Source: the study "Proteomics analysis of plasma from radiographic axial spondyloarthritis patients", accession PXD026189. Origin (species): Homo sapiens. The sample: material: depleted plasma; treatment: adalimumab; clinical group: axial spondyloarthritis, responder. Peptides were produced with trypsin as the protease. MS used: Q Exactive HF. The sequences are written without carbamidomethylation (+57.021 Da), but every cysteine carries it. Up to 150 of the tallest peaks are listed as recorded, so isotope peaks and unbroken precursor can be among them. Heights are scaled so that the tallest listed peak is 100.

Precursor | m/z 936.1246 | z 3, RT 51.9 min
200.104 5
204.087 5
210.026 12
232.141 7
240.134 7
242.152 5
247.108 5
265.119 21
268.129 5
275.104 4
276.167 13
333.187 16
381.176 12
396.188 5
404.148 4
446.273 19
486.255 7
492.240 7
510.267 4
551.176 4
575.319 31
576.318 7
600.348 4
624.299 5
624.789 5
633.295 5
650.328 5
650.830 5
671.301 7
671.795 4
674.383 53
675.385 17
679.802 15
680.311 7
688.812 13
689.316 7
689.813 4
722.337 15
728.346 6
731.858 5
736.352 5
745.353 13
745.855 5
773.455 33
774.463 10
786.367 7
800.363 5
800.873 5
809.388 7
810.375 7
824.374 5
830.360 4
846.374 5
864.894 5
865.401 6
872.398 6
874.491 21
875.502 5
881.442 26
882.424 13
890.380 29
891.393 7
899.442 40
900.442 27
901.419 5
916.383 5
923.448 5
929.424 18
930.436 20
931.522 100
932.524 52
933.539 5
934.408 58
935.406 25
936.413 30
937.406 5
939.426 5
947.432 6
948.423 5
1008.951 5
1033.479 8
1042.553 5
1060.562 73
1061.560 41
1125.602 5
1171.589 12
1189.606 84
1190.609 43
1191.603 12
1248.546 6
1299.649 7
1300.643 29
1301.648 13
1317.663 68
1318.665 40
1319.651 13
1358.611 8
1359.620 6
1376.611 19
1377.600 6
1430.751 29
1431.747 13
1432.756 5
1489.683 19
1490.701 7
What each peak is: 232.141 (y2), 333.187 (y3), 446.273 (y4), 575.319 (y5), 674.383 (y6), 773.455 (y7), 874.491 (y8), 931.522 (y9), 1060.562 (y10), 1189.606 (y11), 1317.663 (y12), 1430.751 (y13), 810.375 (b6), 947.432 (b7), 1248.546 (b10), 624.789 (b10^2+), 1376.611 (b11), 688.812 (b11^2+), 1489.683 (b12), 745.353 (b12^2+), 809.388 (b13^2+), 1042.553 (y10-18), 1171.589 (y11-18), 1299.649 (y12-18), 1300.643 (y12-17), 650.328 (y12-18^2+), 275.104 (b2-18), 404.148 (b3-18), 551.176 (b4-18), 929.424 (b7-18), 1358.611 (b11-18), 679.802 (b11-18^2+), 736.352 (b12-18^2+), 800.873 (b13-17^2+), 864.894 (b14-18^2+), 1008.951 (b17-17^2+), 265.119 (a2), 930.436 (parent-17^3+), 200.104 (int(AQ)), 242.152 (int(QI)), 576.318 (y5 iso1), 650.830 (y12-18^2+ iso1), 675.385 (y6 iso1), 689.316 (b11^2+ iso1), 689.813 (b11^2+ iso2), 745.855 (b12^2+ iso1), 774.463 (y7 iso1), 865.401 (b14-18^2+ iso1), 932.524 (y9 iso1), 1061.560 (y10 iso1), 1190.609 (y11 iso1), 1191.603 (y11 iso2), 1301.648 (y12-17 iso1), 1318.665 (y12 iso1), 1359.620 (b11-18 iso1), 1431.747 (y13 iso1), 1432.756 (y13 iso2)
Possible peptides:
* EYEM[+15.9949]KLHTEAQIQEEGTVVELTGR (near certain, 99%)
PTMs: oxidation on M4
Elemental formula: C119H192N32O44S
Calculated monoisotopic mass: 2805.3491 Da
Mass error: +1.0 ppm
Explained intensity: 68%
Cleavages seen: 15 of 23
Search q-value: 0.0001
Protein's organism: Homo sapiens